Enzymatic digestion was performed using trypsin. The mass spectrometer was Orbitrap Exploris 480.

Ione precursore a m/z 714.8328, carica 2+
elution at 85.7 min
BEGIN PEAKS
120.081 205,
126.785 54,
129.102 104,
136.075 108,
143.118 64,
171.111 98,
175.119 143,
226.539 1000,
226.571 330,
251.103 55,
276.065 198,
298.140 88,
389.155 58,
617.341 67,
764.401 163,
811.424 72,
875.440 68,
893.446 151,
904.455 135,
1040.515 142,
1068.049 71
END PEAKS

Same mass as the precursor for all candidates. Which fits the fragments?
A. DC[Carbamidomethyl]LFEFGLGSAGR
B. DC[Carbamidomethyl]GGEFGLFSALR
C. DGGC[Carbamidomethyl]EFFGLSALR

Candidate A, DC[Carbamidomethyl]LFEFGLGSAGR. Matched b and y ions stand at 6 for A, 2 for B and 1 for C.

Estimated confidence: almost certain
What each peak is:
y1	175.12
y7	617.34
y8	764.40
y9	893.45
y10	1040.52
b2	276.07
y9-H2O	875.44
Imm-F	120.08